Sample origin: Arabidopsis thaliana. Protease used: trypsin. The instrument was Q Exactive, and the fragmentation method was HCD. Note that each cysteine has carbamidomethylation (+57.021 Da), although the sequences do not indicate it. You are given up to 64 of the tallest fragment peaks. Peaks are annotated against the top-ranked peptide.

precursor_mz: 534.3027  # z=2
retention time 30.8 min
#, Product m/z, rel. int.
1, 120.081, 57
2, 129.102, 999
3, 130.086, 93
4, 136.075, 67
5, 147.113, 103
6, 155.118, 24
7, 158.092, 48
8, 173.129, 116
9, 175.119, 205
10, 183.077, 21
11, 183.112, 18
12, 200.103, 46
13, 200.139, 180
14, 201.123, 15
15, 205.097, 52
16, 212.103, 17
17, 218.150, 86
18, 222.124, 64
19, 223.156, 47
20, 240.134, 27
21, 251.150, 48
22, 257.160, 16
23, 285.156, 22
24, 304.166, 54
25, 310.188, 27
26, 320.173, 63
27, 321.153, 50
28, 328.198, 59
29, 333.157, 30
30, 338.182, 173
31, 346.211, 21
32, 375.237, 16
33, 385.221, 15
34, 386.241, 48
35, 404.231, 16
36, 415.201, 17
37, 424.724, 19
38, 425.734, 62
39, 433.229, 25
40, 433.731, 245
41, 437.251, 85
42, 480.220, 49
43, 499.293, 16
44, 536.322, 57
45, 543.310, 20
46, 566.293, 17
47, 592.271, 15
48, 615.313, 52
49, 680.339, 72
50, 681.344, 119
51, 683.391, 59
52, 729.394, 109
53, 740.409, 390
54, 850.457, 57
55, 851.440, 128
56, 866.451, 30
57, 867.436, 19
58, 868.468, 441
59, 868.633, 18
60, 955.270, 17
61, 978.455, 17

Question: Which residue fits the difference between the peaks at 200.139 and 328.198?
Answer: Taking the difference yields 128.059, in agreement with glutamine (Q), residue mass 128.059.

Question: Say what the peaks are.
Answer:
m/z 175.119: y1
m/z 338.182: y2
m/z 437.251: y3
m/z 536.322: y4
m/z 683.391: y5
m/z 740.409: y6
m/z 868.468: y7
m/z 200.139: b2
m/z 328.198: b3
m/z 385.221: b4
m/z 158.092: y1-NH3
m/z 320.173: y2-H2O
m/z 321.153: y2-NH3
m/z 851.440: y7-NH3
m/z 183.112: b2-NH3
m/z 310.188: b3-H2O
m/z 205.097: int(GF)
m/z 257.160: int(KQ)
m/z 304.166: int(GFV)
m/z 333.157: int(QGF)
m/z 346.211: int(FVV)
m/z 120.081: F immonium
m/z 136.075: Y immonium

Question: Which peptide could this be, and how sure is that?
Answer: AKQGFVVYR
Match probability: 99%